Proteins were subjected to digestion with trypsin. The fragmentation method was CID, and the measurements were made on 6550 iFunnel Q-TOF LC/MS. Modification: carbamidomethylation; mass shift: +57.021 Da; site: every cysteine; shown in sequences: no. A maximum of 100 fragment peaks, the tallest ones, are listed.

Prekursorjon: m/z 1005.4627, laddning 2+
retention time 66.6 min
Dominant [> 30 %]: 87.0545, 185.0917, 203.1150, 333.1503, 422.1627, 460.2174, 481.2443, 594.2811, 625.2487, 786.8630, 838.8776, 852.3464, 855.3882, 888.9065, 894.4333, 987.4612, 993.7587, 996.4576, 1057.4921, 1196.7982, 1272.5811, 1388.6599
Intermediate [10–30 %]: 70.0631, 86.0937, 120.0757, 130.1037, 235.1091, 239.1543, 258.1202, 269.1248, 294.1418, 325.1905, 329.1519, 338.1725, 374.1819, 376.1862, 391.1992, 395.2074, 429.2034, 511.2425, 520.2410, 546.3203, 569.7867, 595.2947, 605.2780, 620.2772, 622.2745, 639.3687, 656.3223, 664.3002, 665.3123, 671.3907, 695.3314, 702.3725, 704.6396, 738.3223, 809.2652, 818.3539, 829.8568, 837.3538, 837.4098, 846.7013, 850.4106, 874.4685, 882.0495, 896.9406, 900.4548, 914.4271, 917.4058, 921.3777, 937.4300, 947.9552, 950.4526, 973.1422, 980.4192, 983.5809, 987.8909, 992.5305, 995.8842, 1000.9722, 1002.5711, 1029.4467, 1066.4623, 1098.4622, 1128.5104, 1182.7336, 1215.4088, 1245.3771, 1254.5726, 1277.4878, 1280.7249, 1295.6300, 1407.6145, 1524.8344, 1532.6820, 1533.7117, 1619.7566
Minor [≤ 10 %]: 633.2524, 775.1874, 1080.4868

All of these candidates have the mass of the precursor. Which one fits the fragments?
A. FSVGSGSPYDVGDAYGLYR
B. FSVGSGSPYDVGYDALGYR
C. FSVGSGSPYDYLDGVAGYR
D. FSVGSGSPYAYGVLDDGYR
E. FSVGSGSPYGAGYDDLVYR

The answer is D, FSVGSGSPYAYGVLDDGYR. The matched b and y ions number 9 for A, 10 for B, 9 for C, 14 for D and 8 for E.

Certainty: 99%
Matched peaks: y3 (395.2074); y5 (625.2487); y7 (837.4098); y8 (894.4333); y9 (1057.4921); y10 (1128.5104); y12 (1388.6599); y14 (1532.6820); y15 (1619.7566); y16²⁺ (838.8776); b2 (235.1091); b4 (391.1992); b7 (622.2745); b13 (1272.5811); y9-H2O²⁺ (520.2410); b5-H2O (460.2174); b13-H2O (1254.5726); precursor-H2O²⁺ (996.4576); imm(P) (70.0631); imm(L/I) (86.0937)